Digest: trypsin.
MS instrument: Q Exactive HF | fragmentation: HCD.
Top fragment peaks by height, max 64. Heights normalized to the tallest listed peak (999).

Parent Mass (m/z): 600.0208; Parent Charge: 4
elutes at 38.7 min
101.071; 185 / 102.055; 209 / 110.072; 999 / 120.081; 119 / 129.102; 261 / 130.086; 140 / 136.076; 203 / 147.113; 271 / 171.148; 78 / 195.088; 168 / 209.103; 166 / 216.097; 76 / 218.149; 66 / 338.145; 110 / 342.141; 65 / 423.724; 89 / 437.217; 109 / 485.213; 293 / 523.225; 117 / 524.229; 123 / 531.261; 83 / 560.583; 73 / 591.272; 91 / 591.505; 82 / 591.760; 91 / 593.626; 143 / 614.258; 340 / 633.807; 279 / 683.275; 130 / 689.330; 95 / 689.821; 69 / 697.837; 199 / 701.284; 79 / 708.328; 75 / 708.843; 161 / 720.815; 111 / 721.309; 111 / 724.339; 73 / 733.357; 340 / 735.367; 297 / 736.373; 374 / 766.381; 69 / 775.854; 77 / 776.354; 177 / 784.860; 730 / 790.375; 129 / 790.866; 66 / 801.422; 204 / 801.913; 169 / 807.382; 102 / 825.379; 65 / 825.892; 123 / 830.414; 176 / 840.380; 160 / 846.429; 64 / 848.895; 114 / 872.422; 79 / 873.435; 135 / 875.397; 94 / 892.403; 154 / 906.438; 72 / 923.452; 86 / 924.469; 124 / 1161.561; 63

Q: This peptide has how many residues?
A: The peptide is 20 residues long.

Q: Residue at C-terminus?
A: The residue is lysine (K).

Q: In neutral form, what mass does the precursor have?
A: Neutral mass = 4 × (m/z − 1.00728) = 2396.054 Da.

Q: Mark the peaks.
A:
- 101.071: immonium Q
- 102.055: immonium E
- 110.072: immonium H
- 120.081: immonium F
- 129.102: y1-H2O
- 130.086: y1-NH3
- 136.076: immonium Y
- 147.113: y1
- 209.103: b2
- 216.097: int SQ
- 338.145: b3
- 342.141: b6-H2O 2+
- 423.724: y6 2+
- 485.213: b4
- 614.258: b5
- 633.807: y10 2+
- 683.275: b12 2+
- 689.330: y11-NH3 2+
- 697.837: y11 2+
- 701.284: b6
- 724.339: y12-H2O 2+
- 733.357: y12 2+
- 775.854: y13-H2O 2+
- 776.354: y13-NH3 2+
- 784.860: y13 2+
- 840.380: y14-NH3 2+
- 848.895: y14 2+
- 892.403: y15 2+

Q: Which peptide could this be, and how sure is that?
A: HAEFESQCAQYAADRREEEK
Confidence: near certain
Looks chimeric with: HGAGAEISTVHPEQYAK/3 at m/z 598.96, with b2 195.088, y2 218.149, b6 523.225, y6 735.367, y7 872.422, b10 923.452